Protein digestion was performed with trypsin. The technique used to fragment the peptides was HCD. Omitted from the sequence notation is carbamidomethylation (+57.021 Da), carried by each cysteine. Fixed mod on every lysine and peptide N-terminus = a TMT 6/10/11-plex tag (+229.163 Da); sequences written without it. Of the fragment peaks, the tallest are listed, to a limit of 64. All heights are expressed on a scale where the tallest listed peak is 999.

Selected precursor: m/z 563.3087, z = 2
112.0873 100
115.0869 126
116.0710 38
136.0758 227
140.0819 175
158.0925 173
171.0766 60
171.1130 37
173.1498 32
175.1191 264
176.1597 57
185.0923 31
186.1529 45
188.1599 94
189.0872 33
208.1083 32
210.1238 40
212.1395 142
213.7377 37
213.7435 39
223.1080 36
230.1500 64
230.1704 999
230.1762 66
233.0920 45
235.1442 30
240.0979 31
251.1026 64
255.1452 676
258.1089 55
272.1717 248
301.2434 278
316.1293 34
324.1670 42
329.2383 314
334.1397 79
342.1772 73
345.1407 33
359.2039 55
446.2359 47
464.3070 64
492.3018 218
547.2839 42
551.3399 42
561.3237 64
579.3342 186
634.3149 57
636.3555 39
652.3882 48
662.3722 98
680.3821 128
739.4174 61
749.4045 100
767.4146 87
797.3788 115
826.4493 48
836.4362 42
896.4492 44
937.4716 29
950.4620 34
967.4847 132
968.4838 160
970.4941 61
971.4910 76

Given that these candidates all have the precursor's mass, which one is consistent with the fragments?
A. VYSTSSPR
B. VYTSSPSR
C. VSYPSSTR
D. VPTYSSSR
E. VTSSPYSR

A, that is, VYSTSSPR. Looking at matched b and y ions, we get 12 for A, 9 for B, 5 for C, 3 for D and 3 for E.

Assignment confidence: firm, 99%
Matched peaks:
112.0873	R-NH3 immonium
136.0758	Y immonium
158.0925	y1-NH3
171.0766	int(ST-H2O)
175.1191	y1
185.0923	int(SP)
189.0872	int(ST)
223.1080	int(YS-CO)
230.1704	cleaved tag
233.0920	int(YS-H2O)
251.1026	int(YS)
255.1452	y2-NH3
272.1717	y2
301.2434	a1
329.2383	b1
342.1772	y3-NH3
359.2039	y3
446.2359	y4
464.3070	a2
492.3018	b2
547.2839	y5
551.3399	a3
561.3237	b3-H2O
579.3342	b3
634.3149	y6
652.3882	a4
662.3722	b4-H2O
680.3821	b4
739.4174	a5
749.4045	b5-H2O
767.4146	b5
797.3788	y7
836.4362	b6-H2O